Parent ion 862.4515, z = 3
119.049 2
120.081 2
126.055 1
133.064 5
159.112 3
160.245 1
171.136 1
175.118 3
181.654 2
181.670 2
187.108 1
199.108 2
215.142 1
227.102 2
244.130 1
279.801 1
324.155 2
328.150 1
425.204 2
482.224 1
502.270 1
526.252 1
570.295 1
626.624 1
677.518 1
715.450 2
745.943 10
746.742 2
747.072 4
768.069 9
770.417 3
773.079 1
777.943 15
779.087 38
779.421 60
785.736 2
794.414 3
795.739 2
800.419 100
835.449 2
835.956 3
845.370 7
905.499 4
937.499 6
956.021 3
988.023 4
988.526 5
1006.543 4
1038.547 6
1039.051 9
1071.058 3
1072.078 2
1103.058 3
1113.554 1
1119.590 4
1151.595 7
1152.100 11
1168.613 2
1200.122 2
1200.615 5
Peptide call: SVPPETTGFDPLTVLTGGGRPM[+15.9949]ALR
Estimated probability: 90%
Modified residues: oxidation on M22; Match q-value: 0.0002
Peak labels: 175.118 -> y1 | 777.943 -> y15++ | 835.449 -> y16++ | 937.499 -> y18++ | 988.023 -> y19++ | 1038.547 -> y20++ | 1103.058 -> y21++ | 1151.595 -> y22++ | 768.069 -> y22+++ | 1200.122 -> y23++ | 800.419 -> y23+++ | 187.108 -> b2 | 745.943 -> y15-CH4SO++ | 905.499 -> y18-CH4SO++ | 956.021 -> y19-CH4SO++ | 1006.543 -> y20-CH4SO++ | 1119.590 -> y22-CH4SO++ | 159.112 -> a2 | 120.081 -> imm. F | 835.956 -> y16++ M+1 | 988.526 -> y19++ M+1 | 1039.051 -> y20++ M+1 | 1152.100 -> y22++ M+1 | 1200.615 -> y23++ M+1

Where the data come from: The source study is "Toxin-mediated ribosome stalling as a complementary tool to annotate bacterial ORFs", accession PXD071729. Biological source: Mycobacterium tuberculosis H37Rv. The enzyme used for digestion was trypsin. Instrument | Orbitrap Eclipse.